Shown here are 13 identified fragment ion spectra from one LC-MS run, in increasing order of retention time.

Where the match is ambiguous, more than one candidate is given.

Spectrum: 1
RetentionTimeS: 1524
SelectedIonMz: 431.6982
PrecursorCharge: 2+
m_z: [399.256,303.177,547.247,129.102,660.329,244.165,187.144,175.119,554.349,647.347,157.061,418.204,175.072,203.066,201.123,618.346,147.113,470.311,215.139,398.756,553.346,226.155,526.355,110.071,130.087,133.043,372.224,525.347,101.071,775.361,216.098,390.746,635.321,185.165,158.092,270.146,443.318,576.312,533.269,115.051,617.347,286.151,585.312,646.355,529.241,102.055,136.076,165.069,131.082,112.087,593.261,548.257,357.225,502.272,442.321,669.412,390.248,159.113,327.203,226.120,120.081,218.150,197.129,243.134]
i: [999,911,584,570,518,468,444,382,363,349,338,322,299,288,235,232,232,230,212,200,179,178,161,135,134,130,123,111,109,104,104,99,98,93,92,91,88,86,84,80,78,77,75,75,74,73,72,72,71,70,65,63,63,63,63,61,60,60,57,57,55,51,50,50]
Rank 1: SDLEDQR
Match confidence: 99%
Calculated mass: 861.3828 Da
Peak annotations:
  101.07 immonium Q
  102.06 immonium E
  112.09 immonium R-NH3
  158.09 y1-NH3
  175.07 a2
  175.12 y1
  203.07 b2
  286.15 y2-NH3
  303.18 y2
  418.20 y3
  529.24 y4-H2O
  547.25 y4
  660.33 y5
  775.36 y6

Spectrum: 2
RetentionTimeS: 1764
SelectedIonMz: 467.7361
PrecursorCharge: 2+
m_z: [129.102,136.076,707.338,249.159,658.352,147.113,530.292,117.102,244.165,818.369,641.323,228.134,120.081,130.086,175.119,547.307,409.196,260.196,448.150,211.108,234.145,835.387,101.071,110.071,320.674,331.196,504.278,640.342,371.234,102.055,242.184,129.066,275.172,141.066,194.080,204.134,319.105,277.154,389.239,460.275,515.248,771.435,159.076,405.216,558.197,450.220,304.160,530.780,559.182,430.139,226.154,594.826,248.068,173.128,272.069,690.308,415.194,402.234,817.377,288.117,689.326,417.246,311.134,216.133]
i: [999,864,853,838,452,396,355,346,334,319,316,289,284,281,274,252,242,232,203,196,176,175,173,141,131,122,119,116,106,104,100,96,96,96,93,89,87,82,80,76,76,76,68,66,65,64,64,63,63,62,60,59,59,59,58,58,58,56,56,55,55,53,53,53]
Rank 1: VQC[+57.0215]SAELK
Match confidence: 99%
Calculated mass: 933.4590 Da
Peak annotations:
  101.07 immonium Q
  102.06 immonium E
  129.10 y1-H2O
  130.09 y1-NH3
  147.11 y1
  211.11 b2-NH3
  228.13 b2
  242.18 y2-H2O
  260.20 y2
  288.12 internal SAE
  319.11 internal C[+57.0215]SA
  389.24 y3
  409.20 y7-H2O++
  448.15 internal C[+57.0215]SAE
  460.28 y4
  547.31 y5
  689.33 y6-H2O
  690.31 y6-NH3
  707.34 y6
  818.37 y7-NH3

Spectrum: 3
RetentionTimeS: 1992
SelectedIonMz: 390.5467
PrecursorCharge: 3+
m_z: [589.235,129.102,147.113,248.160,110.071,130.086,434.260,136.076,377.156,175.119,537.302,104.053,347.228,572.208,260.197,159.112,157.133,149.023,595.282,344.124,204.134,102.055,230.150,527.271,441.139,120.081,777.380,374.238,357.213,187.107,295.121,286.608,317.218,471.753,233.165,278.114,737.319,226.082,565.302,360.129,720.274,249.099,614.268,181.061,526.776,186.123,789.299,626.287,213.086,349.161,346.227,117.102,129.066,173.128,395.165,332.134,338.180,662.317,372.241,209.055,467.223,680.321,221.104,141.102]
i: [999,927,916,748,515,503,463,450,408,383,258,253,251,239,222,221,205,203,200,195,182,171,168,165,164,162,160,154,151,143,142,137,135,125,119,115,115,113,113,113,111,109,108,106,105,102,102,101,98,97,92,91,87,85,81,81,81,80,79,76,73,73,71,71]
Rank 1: VQEARPGDLGK
Match confidence: 90%
Calculated mass: 1168.6200 Da
Peak annotations:
  102.06 immonium E
  129.10 y1-H2O
  130.09 y1-NH3
  147.11 y1
  159.11 y3++
  186.12 y2-H2O
  187.11 y2-NH3
  204.13 y2
  317.22 y3
  471.75 y9++
  526.78 y10-H2O++
  527.27 y10-NH3++

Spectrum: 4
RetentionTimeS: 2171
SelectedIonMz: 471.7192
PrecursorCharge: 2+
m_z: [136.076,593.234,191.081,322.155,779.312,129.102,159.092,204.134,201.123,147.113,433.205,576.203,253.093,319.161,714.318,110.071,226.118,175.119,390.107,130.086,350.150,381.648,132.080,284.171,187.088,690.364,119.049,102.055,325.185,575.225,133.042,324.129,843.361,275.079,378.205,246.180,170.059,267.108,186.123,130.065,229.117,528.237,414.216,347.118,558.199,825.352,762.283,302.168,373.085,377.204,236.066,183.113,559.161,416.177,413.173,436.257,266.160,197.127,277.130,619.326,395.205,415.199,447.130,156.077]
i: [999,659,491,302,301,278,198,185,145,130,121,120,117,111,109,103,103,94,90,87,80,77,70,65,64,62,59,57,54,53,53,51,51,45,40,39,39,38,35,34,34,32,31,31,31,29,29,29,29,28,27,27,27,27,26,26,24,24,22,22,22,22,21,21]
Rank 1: VEWDEHK
Match confidence: 99%
Calculated mass: 941.4243 Da
Peak annotations:
  102.06 immonium E
  110.07 immonium H
  129.10 y1-H2O
  130.09 y1-NH3
  147.11 y1
  159.09 immonium W
  201.12 a2
  229.12 b2
  266.16 y2-H2O
  284.17 y2
  395.21 y3-H2O
  415.20 b3
  528.24 y4
  714.32 y5
  825.35 y6-H2O
  843.36 y6
Probably mixed in: YWC[+57.0215]NDGK/2 at m/z 471.69, with y2 204.13, y3 319.16, b2 350.15, y4 433.21, y5 593.23, y6 779.31

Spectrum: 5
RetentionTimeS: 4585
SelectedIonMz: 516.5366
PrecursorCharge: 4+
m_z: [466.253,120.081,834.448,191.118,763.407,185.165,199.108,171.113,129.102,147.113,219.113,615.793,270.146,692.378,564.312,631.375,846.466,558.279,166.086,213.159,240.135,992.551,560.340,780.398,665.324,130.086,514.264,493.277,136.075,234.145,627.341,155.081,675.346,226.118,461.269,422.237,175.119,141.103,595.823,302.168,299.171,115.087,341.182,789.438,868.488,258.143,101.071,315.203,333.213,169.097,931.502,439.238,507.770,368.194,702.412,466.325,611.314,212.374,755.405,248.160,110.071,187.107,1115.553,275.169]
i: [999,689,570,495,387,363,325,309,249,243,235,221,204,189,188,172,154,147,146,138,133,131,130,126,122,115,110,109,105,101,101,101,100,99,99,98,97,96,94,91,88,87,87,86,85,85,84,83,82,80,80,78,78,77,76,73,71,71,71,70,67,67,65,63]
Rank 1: VLLGAHSLSNPGAGSAAVQVSK
Match confidence: 99%
Calculated mass: 2062.1171 Da
Peak annotations:
  101.07 immonium Q
  110.07 immonium H
  129.10 y1-H2O
  130.09 y1-NH3
  147.11 y1
  185.17 a2
  213.16 b2
  234.15 y2
  315.20 y3-H2O
  333.21 y3
  461.27 y4
  560.34 y5
  631.38 y6
  702.41 y7
  789.44 y8
  846.47 y9
  992.55 b10
Probably mixed in: AFVDSC[+57.0215]LQLHETK/3 at m/z 516.59, with b2 219.11, y2 248.16, y4 514.26, y5 627.34, y6 755.41, y7 868.49, y9 1115.55

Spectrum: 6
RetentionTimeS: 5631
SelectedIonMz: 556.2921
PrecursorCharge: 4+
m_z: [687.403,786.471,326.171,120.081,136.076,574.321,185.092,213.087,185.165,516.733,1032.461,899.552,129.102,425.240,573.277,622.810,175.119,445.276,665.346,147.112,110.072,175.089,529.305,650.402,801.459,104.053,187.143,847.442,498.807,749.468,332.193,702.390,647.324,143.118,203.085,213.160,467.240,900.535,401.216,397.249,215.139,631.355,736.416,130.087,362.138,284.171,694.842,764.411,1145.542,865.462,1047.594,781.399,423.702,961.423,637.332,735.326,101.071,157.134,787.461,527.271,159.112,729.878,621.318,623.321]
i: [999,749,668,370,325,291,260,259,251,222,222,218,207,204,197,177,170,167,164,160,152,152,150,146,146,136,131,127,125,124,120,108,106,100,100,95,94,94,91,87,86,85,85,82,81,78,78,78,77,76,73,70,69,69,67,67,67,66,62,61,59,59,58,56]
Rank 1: RFYPTVTIVIADDSDKPER
Match confidence: 99%
Calculated mass: 2221.1379 Da
Peak annotations:
  120.08 immonium F
  136.08 immonium Y
  175.12 y1
  401.22 y3
  423.70 y7++
  467.24 b3
  516.73 y9++
  529.31 y4
  573.28 y10++
  622.81 y11++
  647.32 b5-H2O
  665.35 b5
  729.88 y13++
  736.42 a6
  764.41 b6
  781.40 b14-NH3++
  847.44 b7-H2O
  865.46 b7
  961.42 y8
  1032.46 y9
  1145.54 y10
Probably mixed in: DPLVIELGQK/2 at m/z 556.32, with y1 147.11, b2 213.09, b3 326.17, y3 332.19, b4 425.24, y4 445.28, y5 574.32, y6 687.40, y7 786.47, y8 899.55

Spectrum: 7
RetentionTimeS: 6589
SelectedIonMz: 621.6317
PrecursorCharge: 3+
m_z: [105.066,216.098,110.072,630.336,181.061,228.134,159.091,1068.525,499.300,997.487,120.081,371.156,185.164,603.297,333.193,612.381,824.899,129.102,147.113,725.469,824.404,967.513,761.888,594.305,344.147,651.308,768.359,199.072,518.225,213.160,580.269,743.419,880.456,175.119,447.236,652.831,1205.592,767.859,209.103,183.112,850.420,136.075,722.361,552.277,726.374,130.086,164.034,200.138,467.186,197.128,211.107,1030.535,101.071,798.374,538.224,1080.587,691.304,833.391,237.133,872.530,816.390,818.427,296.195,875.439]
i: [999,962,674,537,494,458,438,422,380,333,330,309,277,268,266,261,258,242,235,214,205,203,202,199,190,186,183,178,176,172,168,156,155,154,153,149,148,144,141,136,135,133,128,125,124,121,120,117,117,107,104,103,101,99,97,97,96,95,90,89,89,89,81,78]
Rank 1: SQLDDVHAFQQFNWK
Match confidence: 99%
Calculated mass: 1861.8747 Da
Peak annotations:
  101.07 immonium Q
  110.07 immonium H
  120.08 immonium F
  129.10 y1-H2O
  130.09 y1-NH3
  147.11 y1
  159.09 immonium W
  199.07 b2-NH3
  216.10 b2
  333.19 y2
  344.15 internal LDD
  447.24 y3
  467.19 internal DDVH
  594.31 y4
  603.30 y9++
  652.83 y10++
  722.36 y5
  767.86 y12++
  768.36 y12++ 13C
  824.40 y13++
  824.90 y13++ 13C
  833.39 y6-NH3
  850.42 y6
  997.49 y7
  1068.53 y8
  1205.59 y9

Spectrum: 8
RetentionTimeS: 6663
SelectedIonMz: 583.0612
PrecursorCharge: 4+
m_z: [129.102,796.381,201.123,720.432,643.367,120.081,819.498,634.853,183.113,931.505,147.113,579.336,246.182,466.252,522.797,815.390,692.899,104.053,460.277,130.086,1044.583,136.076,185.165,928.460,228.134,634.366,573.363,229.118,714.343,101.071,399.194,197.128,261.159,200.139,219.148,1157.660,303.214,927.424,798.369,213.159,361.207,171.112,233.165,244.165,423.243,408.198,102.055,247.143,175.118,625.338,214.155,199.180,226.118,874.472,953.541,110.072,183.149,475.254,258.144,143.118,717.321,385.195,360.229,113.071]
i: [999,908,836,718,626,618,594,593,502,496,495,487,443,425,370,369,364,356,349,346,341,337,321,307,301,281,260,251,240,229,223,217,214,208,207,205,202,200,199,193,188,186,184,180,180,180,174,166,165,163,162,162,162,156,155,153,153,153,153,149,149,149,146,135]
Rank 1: EVLDKNDMVQLLGPRPFTEK
Match confidence: 90%
Calculated mass: 2328.2148 Da
Peak annotations:
  101.07 immonium Q
  102.06 a1
  104.05 immonium M
  120.08 immonium F
  129.10 y1-H2O
  130.09 y1-NH3
  143.12 internal LG-CO
  147.11 y1
  171.11 internal LG
  185.17 internal VL-CO
  200.14 internal VQ-CO
  201.12 a2
  213.16 internal VL
  228.13 internal VQ
  229.12 b2
  258.14 y2-H2O
  466.25 y8++
  522.80 y9++
  579.34 y10++
  634.37 y11-H2O++
  634.85 y11-NH3++
  643.37 y11++
  692.90 y12++
  796.38 b7-H2O
  874.47 y7
  927.42 b8-H2O
  931.51 y8
  1044.58 y9
  1157.66 y10

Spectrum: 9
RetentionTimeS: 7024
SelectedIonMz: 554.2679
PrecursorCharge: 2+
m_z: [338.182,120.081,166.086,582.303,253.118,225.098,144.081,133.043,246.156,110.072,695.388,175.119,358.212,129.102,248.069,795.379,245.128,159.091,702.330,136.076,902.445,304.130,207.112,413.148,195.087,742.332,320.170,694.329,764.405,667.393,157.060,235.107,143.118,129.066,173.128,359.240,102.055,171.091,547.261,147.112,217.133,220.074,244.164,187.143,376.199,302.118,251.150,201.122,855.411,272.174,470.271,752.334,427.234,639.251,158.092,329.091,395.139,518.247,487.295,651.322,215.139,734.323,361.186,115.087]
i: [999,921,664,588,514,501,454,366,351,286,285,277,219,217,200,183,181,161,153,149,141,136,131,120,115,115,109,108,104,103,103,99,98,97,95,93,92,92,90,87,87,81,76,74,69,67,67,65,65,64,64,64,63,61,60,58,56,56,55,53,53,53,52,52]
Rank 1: SHLPFIC[+57.0215]SF
Match confidence: 99%
Calculated mass: 1106.5219 Da
Peak annotations:
  110.07 immonium H
  120.08 immonium F
  133.04 immonium C(cam)
  166.09 y1
  217.13 internal PF-CO
  220.07 internal C[+57.0215]S-CO
  225.10 b2
  235.11 y2-H2O
  245.13 internal PF
  248.07 internal C[+57.0215]S
  251.15 internal HL
  253.12 y2
  320.17 b3-H2O
  338.18 b3
  358.21 internal LPF
  395.14 y3-H2O
  413.15 y3
  518.25 internal PFIC[+57.0215]
  582.30 b5
  667.39 a6
  695.39 b6
  855.41 b7

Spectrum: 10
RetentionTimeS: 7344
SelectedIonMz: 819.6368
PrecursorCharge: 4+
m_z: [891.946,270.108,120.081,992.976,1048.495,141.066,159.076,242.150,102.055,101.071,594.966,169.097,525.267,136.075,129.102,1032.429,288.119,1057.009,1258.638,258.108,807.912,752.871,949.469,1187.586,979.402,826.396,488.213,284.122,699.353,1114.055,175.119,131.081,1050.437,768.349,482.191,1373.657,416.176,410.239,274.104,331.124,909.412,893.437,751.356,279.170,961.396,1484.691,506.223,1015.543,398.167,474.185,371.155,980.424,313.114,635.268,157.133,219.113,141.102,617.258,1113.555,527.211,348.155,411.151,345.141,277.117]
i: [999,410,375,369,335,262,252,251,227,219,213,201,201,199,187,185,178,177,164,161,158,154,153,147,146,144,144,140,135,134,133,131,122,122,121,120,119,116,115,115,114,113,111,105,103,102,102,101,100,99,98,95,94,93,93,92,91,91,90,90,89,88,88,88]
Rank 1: GTEFAESADAALQSDPALQDAGDTSKKEYFI
Match confidence: 99%
Calculated mass: 3274.5154 Da
Peak annotations:
  101.07 immonium Q
  102.06 immonium E
  120.08 immonium F
  131.08 a2
  136.08 immonium Y
  141.07 b2-H2O
  141.10 internal PA-CO
  159.08 b2
  169.10 internal PA
  219.11 internal FA
  242.15 internal LQ
  258.11 internal ADA
  270.11 b3-H2O
  274.10 internal SAD
  277.12 internal EF
  279.17 y2
  284.12 internal DPA
  288.12 b3
  313.11 internal QSD-H2O
  331.12 internal QSD
  345.14 internal SADA
  348.16 internal EFA
  371.16 internal SDPA
  410.24 internal PALQ
  488.21 b5-H2O
  506.22 b5
  525.27 internal PALQD
  594.97 y16+++
  617.26 b6-H2O
  635.27 b6
  751.36 y13++
  807.91 y14++
  891.95 y16++
  949.47 y17++
  961.40 b10-H2O
  979.40 b10
  992.98 y18++
  1015.54 y8
  1032.43 b11-H2O
  1048.50 y19-NH3++
  1050.44 b11
  1057.01 y19++
  1113.56 y20++
  1114.06 y20++ 13C
  1187.59 y10
  1258.64 y11
  1373.66 y12
  1484.69 y13-NH3

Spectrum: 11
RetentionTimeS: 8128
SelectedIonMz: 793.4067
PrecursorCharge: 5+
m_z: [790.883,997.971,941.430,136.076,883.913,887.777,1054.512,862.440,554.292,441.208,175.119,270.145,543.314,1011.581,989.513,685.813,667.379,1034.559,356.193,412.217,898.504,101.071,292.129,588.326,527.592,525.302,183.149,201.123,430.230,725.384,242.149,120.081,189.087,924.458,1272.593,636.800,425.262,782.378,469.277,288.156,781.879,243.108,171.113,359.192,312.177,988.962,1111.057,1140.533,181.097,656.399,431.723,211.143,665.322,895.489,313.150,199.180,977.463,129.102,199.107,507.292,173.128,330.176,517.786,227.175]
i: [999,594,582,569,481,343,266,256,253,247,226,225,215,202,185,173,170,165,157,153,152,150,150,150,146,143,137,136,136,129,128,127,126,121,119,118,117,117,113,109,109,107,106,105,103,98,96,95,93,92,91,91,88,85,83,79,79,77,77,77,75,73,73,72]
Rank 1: STVAALLQNLYQPTGGQLLLDGEPLTEYDHHYLHR
Match confidence: 99%
Calculated mass: 3961.9963 Da
Peak annotations:
  101.07 immonium Q
  136.08 immonium Y
  171.11 internal VA
  173.13 internal TV-CO
  175.12 y1
  181.10 internal PT-H2O
  183.15 internal PL-CO
  189.09 b2
  199.11 internal PT
  199.18 internal LL-CO
  201.12 internal TV
  211.14 internal PL
  227.18 internal LL
  242.15 internal LQ
  243.11 internal QN
  270.15 b3-H2O
  288.16 b3
  292.13 internal YQ
  312.18 y2
  313.15 internal PTGG
  356.19 internal LQN
  359.19 b4
  412.22 b5-H2O
  425.26 y3
  430.23 b5
  431.72 y6++
  441.21 internal PTGGQ
  469.28 internal LLQN
  525.30 b6-H2O
  527.59 y12+++
  543.31 b6
  554.29 internal PTGGQL
  588.33 y4
  656.40 b7
  685.81 y10++
  725.38 y5
  781.88 y12-H2O++
  782.38 y12-NH3++
  790.88 y12++
  862.44 y6
  883.91 y14++
  887.78 y23+++
  898.50 b9
  941.43 y15++
  977.46 y7
  988.96 y16-H2O++
  997.97 y16++
  1011.58 b10
  1054.51 y17++
  1111.06 y18++
  1140.53 y8

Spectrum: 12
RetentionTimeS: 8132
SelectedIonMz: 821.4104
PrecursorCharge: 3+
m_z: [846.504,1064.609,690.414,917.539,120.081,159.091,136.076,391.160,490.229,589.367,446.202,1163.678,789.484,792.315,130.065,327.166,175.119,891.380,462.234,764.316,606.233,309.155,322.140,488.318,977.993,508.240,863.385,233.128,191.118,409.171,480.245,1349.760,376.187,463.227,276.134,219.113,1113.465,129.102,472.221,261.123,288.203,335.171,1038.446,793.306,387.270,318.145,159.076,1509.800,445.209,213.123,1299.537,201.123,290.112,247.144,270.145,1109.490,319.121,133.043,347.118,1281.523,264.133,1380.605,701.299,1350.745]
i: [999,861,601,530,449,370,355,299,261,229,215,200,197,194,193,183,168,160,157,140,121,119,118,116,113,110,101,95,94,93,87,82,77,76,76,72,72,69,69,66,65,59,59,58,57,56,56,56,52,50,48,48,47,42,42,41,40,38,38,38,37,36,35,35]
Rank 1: TGYSVPYGQC[+57.0215]WVFAGVTTTVLR
Match confidence: 99%
Calculated mass: 2461.2100 Da
Peak annotations:
  120.08 immonium F
  133.04 immonium C(cam)
  136.08 immonium Y
  159.08 b2
  159.09 immonium W
  175.12 y1
  191.12 internal FA-CO
  201.12 internal VT
  219.11 internal FA
  233.13 internal PY-CO
  247.14 internal VF
  261.12 internal PY
  276.13 internal FAG
  288.20 y2
  318.15 internal PYG
  319.12 internal C[+57.0215]W-CO
  322.14 b3
  347.12 internal C[+57.0215]W
  387.27 y3
  391.16 b4-H2O
  409.17 b4
  446.20 internal PYGQ
  480.25 a5
  488.32 y4
  490.23 b5-H2O
  508.24 b5
  589.37 y5
  606.23 internal PYGQC[+57.0215]
  690.41 y6
  789.48 y7
  792.32 internal PYGQC[+57.0215]W
  846.50 y8
  917.54 y9
  977.99 y17++
  1064.61 y10
  1113.47 b10
  1163.68 y11
  1281.52 b11-H2O
  1299.54 b11
  1349.76 y12
  1380.61 b12-H2O
  1509.80 y13

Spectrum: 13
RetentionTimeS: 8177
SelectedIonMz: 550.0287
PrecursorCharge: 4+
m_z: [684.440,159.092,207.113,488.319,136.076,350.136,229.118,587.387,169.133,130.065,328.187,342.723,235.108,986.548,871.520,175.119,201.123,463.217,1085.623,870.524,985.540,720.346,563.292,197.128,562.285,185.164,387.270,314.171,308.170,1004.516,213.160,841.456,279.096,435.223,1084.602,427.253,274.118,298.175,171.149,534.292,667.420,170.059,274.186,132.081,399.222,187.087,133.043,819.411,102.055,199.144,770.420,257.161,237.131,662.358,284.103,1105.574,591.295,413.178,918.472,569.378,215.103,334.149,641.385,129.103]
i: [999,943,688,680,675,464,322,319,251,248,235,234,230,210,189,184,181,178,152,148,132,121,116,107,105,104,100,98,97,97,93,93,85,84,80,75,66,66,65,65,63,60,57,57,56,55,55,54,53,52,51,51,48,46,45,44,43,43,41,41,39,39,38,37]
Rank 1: VHAPWEVLC[+57.0215]TYAEIMHIK
Match confidence: 99%
Calculated mass: 2196.0860 Da
Peak annotations:
  102.06 immonium E
  129.10 y1-H2O
  133.04 immonium C(cam)
  136.08 immonium Y
  159.09 immonium W
  237.13 b2
  308.17 b3
  314.17 internal AEI
  413.18 internal PWE
  591.30 b5
  641.39 y5
  720.35 b6
  770.42 y6
  819.41 b7
  841.46 y7
  1004.52 y8
  1105.57 y9
Probably mixed in: AYDLVVDWPVTLVR/3 at m/z 549.30, with y1 175.12, b2 235.11, y2 274.19, b3 350.14, y3 387.27, b4 463.22, y4 488.32, b5 562.29, y5 587.39, y6 684.44, y8 985.54

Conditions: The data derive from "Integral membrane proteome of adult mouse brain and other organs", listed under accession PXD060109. Source species: Mus musculus. Recorded for this sample: genotype: wild type; material: spleen; extract: integral membrane fraction (carbonate-extracted); time: adult. Digest: trypsin.